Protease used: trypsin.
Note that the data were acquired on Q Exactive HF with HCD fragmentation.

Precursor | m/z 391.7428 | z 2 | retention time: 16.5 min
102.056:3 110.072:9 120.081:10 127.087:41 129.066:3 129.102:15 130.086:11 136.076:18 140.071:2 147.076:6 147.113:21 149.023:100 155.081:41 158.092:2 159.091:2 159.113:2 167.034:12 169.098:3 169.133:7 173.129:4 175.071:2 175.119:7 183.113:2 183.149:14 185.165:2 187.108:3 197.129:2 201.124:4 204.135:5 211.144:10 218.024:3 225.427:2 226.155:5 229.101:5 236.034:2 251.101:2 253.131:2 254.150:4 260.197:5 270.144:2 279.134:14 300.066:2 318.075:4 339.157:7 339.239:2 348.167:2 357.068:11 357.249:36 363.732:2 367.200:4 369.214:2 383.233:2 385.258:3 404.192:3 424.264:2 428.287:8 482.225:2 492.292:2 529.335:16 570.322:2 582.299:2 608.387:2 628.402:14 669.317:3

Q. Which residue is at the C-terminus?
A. It is lysine (K).

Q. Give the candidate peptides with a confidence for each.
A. GPVTAPLK
Probability correct: 0.99

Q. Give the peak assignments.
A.
ion	m/z
a2	127.09
y1-H2O	129.10
y1-NH3	130.09
y1	147.11
b2	155.08
a3	226.16
b3	254.15
y2	260.20
int. TAP	270.14
y3-H2O	339.24
y3	357.25
int. PVTA	369.21
precursor-NH3++	383.23
y4	428.29
y5	529.34
y6	628.40

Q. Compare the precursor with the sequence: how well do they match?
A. With a calculated m/z of 391.7422, the error comes to +1.6 ppm.

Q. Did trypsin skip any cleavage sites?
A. The peptide contains none.